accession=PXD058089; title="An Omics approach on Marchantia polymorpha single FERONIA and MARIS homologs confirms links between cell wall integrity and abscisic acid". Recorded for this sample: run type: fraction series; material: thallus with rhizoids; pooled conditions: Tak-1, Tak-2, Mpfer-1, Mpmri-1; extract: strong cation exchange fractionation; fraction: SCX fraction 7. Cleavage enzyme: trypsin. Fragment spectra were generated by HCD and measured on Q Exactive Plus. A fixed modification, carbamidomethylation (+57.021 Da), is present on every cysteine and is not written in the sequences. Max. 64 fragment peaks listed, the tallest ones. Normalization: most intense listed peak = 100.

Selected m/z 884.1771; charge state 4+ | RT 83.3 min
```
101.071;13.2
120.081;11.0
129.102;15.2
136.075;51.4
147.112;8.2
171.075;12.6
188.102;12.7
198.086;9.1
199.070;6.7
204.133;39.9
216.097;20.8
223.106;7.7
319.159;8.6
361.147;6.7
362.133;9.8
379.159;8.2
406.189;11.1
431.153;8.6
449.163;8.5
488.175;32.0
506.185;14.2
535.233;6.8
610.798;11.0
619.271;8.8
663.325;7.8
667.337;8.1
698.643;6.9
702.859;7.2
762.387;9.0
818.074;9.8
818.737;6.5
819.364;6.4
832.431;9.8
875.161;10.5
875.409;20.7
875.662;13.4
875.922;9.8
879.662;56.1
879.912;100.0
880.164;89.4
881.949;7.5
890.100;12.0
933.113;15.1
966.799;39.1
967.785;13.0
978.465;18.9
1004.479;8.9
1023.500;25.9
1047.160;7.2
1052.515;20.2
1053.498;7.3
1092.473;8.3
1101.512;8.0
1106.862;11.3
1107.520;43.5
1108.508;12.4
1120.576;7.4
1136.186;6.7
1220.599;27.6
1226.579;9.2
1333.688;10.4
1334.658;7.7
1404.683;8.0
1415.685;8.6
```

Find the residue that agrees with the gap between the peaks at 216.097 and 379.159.
Here the gap is 163.062, a match for tyrosine (Y) with its residue mass of 163.063.

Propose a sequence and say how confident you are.
QSYSGLTESEGGFKDNAVSTAAILESEVKESN[Deamidated]GK (prob. 99%)

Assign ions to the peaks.
879.912 [parent-NH3^4], 880.164 [parent-NH3^4 iso1], 879.662 [parent-H2O^4], 136.075 [immonium Y], 1107.520 [y10], 204.133 [y2], 966.799 [y28^3], 1220.599 [y11], 1023.500 [y30^3], 216.097 [b2], 1052.515 [y31^3], 978.465 [y9], 129.102 [y1-H2O], 933.113 [y27^3], 506.185 [b5-NH3], 101.071 [a1], 188.102 [a2], 890.100 [y26^3], 1106.862 [y32^3], 406.189 [y4], 610.798 [y11^2], 120.081 [immonium F], 1333.688 [y12], 362.133 [b3-NH3], 818.074 [y24^3], 832.431 [y16^2], 198.086 [b2-H2O], 762.387 [y7], 1004.479 [y29^3], 619.271 [b6-NH3], 319.159 [y3], 449.163 [b4-NH3], 1092.473 [b22-NH3^2], 147.112 [y1], 379.159 [b3], 667.337 [y12^2], 663.325 [y6], 1334.658 [y26^2], 881.949 [y17^2], 702.859 [y13^2], 535.233 [y5], 199.070 [b2-NH3], 361.147 [b3-H2O]

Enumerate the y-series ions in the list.
y1, y2, y3, y4, y5, y6, y7, y9, y10, y11, y12, y13, y16, y17, y24, y26, y27, y28, y29, y30, y31 and y32.

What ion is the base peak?
Peak at m/z 879.912, assigned parent-NH3^4: the whole peptide after loss of ammonia.